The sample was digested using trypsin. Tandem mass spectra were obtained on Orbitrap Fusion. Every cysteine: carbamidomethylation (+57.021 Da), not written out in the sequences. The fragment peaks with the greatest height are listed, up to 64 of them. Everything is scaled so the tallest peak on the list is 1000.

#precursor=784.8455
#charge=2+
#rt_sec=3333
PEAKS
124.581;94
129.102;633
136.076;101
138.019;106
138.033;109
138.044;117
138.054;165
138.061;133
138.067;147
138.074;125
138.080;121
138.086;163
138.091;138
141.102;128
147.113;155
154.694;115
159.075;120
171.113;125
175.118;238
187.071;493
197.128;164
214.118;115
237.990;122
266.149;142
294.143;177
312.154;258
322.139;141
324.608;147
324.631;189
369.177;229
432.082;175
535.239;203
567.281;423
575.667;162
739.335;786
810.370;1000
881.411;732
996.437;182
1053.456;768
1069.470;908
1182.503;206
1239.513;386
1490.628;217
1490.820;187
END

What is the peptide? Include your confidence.
ESLGEGDAAGDSASFR
Certainty: secure, 99%

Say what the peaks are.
[(159.075, "int SA"), (171.113, "int LG"), (175.118, "y1"), (187.071, "int GE"), (312.154, "b3-H2O"), (369.177, "b4-H2O"), (567.281, "y5"), (739.335, "y7"), (810.370, "y8"), (881.411, "y9"), (996.437, "y10"), (1053.456, "y11"), (1182.503, "y12"), (1239.513, "y13")]

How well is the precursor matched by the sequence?
m/z calculated: 784.8448. Resulting error: +0.9 ppm.

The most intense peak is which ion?
The peak at m/z 810.370 is y8: the last 8 residues (AGDSASFR), charge 1+.

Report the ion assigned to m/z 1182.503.
For m/z 1182.503, the assignment is y12: the last 12 residues (EGDAAGDSASFR), charge 1+.

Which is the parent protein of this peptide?
Photosystem II D1 processing protein PSB27-H2, chloroplastic (CFC21_073518, A0A9R1HM77), residues 121 to 136 (not unique: other genes encoding it, 2).